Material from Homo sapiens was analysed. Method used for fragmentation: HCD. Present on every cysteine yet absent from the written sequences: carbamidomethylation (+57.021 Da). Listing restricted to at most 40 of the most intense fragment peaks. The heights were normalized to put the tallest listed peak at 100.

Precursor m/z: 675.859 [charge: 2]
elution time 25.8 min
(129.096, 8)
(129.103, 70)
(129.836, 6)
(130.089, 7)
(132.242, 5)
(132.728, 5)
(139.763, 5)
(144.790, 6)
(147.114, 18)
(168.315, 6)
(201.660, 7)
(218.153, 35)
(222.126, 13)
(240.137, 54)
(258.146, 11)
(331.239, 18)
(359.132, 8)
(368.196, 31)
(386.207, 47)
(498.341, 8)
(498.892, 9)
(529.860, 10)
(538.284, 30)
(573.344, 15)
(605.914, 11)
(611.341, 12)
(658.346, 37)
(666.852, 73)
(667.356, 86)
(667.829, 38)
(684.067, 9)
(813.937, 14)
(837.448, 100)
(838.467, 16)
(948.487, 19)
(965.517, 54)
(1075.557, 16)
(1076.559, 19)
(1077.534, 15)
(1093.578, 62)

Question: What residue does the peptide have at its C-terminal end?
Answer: Lysine (K)

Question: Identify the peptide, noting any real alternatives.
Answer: Q(deam)KQQYTNQLAK (99%)

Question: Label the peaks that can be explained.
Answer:
* 129.10 = y1-18
* 130.09 = y1-17
* 147.11 = y1
* 218.15 = y2
* 240.14 = b2-18
* 258.15 = b2
* 331.24 = y3
* 368.20 = b3-18
* 386.21 = b3
* 538.28 = y9-18^2+
* 573.34 = y5
* 611.34 = y10^2+
* 666.85 = p-18^2+
* 667.36 = p-17^2+
* 837.45 = y7
* 948.49 = y8-17
* 965.52 = y8
* 1075.56 = y9-18
* 1076.56 = y9-17
* 1093.58 = y9

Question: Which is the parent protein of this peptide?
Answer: Syntaxin-7 (STX7, O15400), residues 54 to 64.

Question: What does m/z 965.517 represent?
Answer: At m/z 965.517: y8, corresponding to the last 8 residues (QYTNQLAK), charge 1+.

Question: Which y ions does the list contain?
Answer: y1, y2, y3, y5, y7, y8, y9 and y10.